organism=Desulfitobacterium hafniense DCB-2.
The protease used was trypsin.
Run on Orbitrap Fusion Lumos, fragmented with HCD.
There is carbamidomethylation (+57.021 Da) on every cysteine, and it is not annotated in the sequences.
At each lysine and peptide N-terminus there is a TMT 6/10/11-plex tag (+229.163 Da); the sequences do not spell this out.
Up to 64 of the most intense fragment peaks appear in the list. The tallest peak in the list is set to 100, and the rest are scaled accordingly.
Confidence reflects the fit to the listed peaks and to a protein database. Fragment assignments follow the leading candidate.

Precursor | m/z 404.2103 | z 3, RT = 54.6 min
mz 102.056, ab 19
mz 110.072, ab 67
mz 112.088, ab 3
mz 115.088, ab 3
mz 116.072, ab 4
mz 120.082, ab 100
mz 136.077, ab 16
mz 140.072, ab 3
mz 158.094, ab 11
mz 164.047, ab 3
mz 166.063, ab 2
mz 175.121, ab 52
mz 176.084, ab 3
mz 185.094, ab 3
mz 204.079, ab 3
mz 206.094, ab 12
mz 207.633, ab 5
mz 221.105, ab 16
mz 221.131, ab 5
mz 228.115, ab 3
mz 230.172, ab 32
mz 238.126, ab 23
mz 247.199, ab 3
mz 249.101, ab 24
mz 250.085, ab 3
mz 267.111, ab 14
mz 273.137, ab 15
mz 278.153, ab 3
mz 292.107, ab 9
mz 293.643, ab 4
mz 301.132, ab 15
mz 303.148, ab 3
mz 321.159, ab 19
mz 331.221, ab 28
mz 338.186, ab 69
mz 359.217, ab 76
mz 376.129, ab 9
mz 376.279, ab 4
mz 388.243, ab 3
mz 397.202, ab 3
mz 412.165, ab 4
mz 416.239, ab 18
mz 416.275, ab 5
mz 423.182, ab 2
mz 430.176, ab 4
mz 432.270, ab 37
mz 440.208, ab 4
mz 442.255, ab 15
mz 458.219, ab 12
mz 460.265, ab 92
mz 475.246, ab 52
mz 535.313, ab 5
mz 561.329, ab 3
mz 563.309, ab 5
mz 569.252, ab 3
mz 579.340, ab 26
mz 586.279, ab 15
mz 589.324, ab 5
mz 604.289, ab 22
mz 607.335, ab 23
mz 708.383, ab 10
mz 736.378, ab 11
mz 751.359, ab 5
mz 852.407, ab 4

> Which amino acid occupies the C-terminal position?
Arginine, R.

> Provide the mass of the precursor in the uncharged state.
From (m/z − 1.00728) × 3 we get 1209.609 Da.

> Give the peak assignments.
175.121  y1
338.186  y2
475.246  y3
238.126  y3(2+)
604.289  y4
751.359  y5
852.407  y6
359.217  b1
460.265  b2
607.335  b3
736.378  b4
158.094  y1-NH3
321.159  y2-NH3
458.219  y3-NH3
586.279  y4-H2O
293.643  y4-H2O(2+)
442.255  b2-H2O
589.324  b3-H2O
331.221  a1
432.270  a2
579.340  a3
708.383  a4
249.101  int(EH-H2O)
267.111  int(EH)
273.137  int(HY-CO)
301.132  int(HY)
412.165  int(EHY-H2O)
430.176  int(EHY)
102.056  E immonium
110.072  H immonium
112.088  R-NH3 immonium
120.082  F immonium
136.077  Y immonium
230.172  cleaved tag

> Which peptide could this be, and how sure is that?
ETFEHYR
Estimated confidence: 0.99
Also possible: none

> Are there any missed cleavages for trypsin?
Zero missed sites.

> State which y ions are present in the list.
y1, y2, y3, y4, y5 and y6.

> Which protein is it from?
DNA-3-methyladenine glycosylase II (Dhaf_3244, B8G1L0), residues 174 to 180.

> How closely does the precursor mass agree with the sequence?
The error is +9.0 ppm relative to the theoretical m/z of 404.2067.